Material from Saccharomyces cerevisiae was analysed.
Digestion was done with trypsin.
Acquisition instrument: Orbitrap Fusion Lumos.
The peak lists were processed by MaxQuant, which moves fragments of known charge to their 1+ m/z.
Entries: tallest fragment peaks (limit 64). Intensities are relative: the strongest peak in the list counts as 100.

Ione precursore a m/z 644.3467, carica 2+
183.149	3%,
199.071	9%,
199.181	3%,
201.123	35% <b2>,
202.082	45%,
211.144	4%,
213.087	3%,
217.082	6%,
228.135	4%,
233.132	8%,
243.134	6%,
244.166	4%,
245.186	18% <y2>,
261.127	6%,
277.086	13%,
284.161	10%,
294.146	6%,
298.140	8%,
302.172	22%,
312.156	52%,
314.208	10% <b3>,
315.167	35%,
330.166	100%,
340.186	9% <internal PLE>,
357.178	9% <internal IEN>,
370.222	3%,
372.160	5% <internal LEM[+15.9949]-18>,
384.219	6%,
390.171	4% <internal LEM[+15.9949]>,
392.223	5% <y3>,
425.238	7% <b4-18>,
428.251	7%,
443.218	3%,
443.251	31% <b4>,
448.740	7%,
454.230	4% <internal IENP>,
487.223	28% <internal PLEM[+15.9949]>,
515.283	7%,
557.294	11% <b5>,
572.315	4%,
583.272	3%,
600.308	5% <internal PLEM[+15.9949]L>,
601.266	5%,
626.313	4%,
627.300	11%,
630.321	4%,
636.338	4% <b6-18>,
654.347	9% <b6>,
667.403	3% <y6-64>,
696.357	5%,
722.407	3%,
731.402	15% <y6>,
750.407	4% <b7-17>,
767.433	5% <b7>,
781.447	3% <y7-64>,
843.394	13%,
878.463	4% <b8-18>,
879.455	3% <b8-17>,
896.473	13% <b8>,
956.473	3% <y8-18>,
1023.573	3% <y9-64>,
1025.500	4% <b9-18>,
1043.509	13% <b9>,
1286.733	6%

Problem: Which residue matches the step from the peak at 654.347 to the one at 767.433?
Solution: Between the peaks lies a gap of 113.086, matching leucine or isoleucine (L/I), for which the residue mass is 113.084.

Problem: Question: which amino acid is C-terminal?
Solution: L/I = leucine or isoleucine.

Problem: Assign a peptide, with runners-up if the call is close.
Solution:
1. TVIENPLEM[+15.9949]LL (prob. 99%)